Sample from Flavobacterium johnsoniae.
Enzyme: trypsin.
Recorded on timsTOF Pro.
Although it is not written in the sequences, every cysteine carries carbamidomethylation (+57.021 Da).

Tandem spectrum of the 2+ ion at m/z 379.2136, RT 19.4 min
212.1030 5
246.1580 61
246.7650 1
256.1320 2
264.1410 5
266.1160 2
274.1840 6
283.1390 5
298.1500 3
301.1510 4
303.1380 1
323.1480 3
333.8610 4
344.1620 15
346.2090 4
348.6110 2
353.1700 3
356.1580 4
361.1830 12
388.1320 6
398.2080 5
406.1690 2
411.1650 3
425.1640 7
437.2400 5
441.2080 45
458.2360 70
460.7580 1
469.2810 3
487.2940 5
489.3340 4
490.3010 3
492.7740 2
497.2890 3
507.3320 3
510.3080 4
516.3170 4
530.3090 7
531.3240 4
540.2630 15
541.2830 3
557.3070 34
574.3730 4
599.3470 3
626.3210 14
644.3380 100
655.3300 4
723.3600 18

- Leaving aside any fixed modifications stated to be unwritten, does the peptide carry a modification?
  None.

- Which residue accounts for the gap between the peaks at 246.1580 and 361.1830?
  The two peaks differ by 115.0250; this matches aspartate (D), residue mass 115.0269.

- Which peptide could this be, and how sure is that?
  ISVPDAR
Confidence in the match: confident, 99%
Other possibilities: none close

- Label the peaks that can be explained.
  - y2, 246.1580
- y3-NH3, 344.1620
- y3, 361.1830
- y4-NH3, 441.2080
- y4, 458.2360
- y5, 557.3070
- y6-H2O, 626.3210
- y6, 644.3380

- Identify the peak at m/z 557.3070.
  Assignment for m/z 557.3070: y5, i.e. the last 5 residues (VPDAR), charge 1+.

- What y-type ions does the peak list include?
  y2, y3, y4, y5 and y6.

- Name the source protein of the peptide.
  Ribosome-recycling factor (frr, A5FMF6), residues 60 to 66.